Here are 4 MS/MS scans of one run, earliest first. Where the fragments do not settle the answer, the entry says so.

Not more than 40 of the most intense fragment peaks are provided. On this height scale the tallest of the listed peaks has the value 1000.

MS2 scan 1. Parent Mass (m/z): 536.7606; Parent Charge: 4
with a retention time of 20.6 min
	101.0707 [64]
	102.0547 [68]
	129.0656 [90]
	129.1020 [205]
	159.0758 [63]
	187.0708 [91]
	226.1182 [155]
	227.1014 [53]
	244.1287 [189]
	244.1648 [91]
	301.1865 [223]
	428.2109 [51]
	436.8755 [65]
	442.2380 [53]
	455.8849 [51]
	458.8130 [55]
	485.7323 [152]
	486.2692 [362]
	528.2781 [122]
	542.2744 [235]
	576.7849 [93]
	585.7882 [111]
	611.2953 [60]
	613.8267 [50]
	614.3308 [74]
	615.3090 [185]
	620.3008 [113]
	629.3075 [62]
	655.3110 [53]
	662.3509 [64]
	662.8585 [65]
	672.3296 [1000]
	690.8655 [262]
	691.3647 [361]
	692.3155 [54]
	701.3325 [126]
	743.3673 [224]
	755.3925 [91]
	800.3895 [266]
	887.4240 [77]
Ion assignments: 244.1648 is y2, 301.1865 is y3, 486.2692 is y5, 615.3090 is y6, 672.3296 is y7, 743.3673 is y8, 800.3895 is y9, 887.4240 is y10, 244.1287 is b2, 428.2109 is b4, 485.7323 is b10^2, 542.2744 is b11^2, 585.7882 is b12^2, 629.3075 is b13^2, 701.3325 is b15^2, 129.1020 is y1-18, 226.1182 is b2-18, 227.1014 is b2-17, 576.7849 is b12-18^2, 620.3008 is b13-18^2, 129.0656 is int(GA), 159.0758 is int(GE-28), 187.0708 is int(GE), 101.0707 is immonium Q, 102.0547 is immonium E
Top hit: KDPSKN(+0.98)QGGGLSSSGAGEGQGPK - tentative / KDPSKNQ(+0.98)GGGLSSSGAGEGQGPK - tentative
Protein match: Bifunctional glutamate/proline--tRNA ligase (EPRS1, P07814) | Protein positions: 987-1009 | Observed mass: 2143.013 Da

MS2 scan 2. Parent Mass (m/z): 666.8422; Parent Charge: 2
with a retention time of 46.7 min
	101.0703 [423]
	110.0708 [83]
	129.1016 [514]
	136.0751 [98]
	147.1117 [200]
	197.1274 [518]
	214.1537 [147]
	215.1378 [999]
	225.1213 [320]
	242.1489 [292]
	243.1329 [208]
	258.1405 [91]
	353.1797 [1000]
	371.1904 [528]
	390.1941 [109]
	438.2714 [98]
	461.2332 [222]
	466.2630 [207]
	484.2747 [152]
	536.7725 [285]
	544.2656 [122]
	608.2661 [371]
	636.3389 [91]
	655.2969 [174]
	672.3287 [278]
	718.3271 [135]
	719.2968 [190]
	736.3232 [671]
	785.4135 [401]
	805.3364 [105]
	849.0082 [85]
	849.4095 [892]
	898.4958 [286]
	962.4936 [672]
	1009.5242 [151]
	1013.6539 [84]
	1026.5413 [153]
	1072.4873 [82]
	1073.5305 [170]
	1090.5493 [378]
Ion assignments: 147.1117 is y1, 390.1941 is y3, 461.2332 is y4, 608.2661 is y5, 736.3232 is y6, 849.4095 is y7, 962.4936 is y8, 1090.5493 is y9, 243.1329 is b2, 371.1904 is b3, 484.2747 is b4, 129.1016 is y1-18, 258.1405 is y2-18, 544.2656 is y5-64, 672.3287 is y6-64, 719.2968 is y6-17, 785.4135 is y7-64, 898.4958 is y8-64, 1073.5305 is y9-17, 536.7725 is y9-18^2, 225.1213 is b2-18, 353.1797 is b3-18, 466.2630 is b4-18, 215.1378 is a2, 214.1537 is int(IQ-28), 242.1489 is int(IQ), 101.0703 is immonium Q
Top hit: EIQLLQM(+15.99)ANEK - confident
Chemical formula: C56H97N15O20S | Calculated monoisotopic mass: 1331.6755 Da | Explained intensity: 85% | Cleavages seen: 8 of 10 | Protein match: TBC1 domain family member 24 (TBC1D24, Q9ULP9) | Protein positions: 299-309 | Observed mass: 1331.670 Da

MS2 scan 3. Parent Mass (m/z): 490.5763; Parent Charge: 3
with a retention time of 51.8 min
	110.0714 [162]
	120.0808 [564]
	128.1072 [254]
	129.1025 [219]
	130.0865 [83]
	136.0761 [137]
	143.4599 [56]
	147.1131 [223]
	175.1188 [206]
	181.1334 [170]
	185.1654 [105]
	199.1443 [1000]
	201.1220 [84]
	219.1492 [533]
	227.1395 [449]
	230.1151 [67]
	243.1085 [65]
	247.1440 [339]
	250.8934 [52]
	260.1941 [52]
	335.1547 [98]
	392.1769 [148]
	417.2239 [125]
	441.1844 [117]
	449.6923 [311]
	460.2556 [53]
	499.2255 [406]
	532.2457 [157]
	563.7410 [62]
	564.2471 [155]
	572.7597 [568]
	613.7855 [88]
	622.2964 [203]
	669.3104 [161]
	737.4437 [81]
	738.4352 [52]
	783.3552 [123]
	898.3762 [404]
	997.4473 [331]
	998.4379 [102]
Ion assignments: 175.1188 is y1, 417.2239 is y3, 532.2457 is y4, 669.3104 is y5, 335.1547 is y5^2, 783.3552 is y6, 392.1769 is y6^2, 898.3762 is y7, 449.6923 is y7^2, 997.4473 is y8, 499.2255 is y8^2, 572.7597 is y9^2, 622.2964 is y10^2, 227.1395 is b2, 441.1844 is y7-17^2, 564.2471 is y9-17^2, 613.7855 is y10-17^2, 199.1443 is a2, 219.1492 is int(VF-28), 243.1085 is int(NQ), 247.1440 is int(VF), 110.0714 is immonium H, 120.0808 is immonium F
Top hit: (+42.01)-ALVFVDNHDNQR - confident
Chemical formula: C63H96N20O21 | Calculated monoisotopic mass: 1468.7059 Da | Explained intensity: 78% | Cleavages seen: 9 of 11 | Observed mass: 1468.707 Da

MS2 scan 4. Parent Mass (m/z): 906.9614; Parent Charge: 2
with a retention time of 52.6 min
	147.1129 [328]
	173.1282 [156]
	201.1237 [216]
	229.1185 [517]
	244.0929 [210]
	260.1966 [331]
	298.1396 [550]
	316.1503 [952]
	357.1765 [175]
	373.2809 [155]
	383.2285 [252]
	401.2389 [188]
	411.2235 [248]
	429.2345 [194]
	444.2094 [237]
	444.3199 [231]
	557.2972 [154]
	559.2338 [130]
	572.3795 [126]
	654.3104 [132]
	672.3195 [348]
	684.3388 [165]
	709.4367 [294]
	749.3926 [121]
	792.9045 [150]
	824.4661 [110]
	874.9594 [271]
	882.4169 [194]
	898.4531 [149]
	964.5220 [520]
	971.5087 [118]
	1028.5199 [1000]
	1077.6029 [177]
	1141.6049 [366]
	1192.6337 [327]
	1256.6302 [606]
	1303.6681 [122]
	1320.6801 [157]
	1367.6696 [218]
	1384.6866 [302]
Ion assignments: 147.1129 is y1, 260.1966 is y2, 373.2809 is y3, 444.3199 is y4, 572.3795 is y5, 709.4367 is y6, 824.4661 is y7, 1028.5199 is y9, 1141.6049 is y10, 1256.6302 is y11, 1384.6866 is y12, 749.3926 is y13^2, 792.9045 is y14^2, 229.1185 is b2, 316.1503 is b3, 429.2345 is b4, 557.2972 is b5, 672.3195 is b6, 964.5220 is y9-64, 1077.6029 is y10-64, 1192.6337 is y11-64, 1367.6696 is y12-17, 684.3388 is y12-17^2, 298.1396 is b3-18, 411.2235 is b4-18, 654.3104 is b6-18, 201.1237 is a2, 401.2389 is a4, 874.9594 is prec-64^2, 898.4531 is prec-17^2, 244.0929 is int(QD), 357.1765 is int(LQD), 444.2094 is int(DSLQ)
Top hit: LDSLQDIGM(+15.99)DHQALLK - confident
Chemical formula: C77H129N21O27S | Calculated monoisotopic mass: 1811.9087 Da | Explained intensity: 90% | Cleavages seen: 13 of 15 | Protein match: Nucleobindin-2 (NUCB2, P80303) | Protein positions: 122-137 | Observed mass: 1811.908 Da

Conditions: The sample under study is from Homo sapiens. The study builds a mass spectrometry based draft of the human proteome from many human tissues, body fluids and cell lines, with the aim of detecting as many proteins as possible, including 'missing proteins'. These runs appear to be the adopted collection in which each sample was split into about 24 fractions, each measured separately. Proteins were digested with trypsin. Peptide fragmentation: HCD.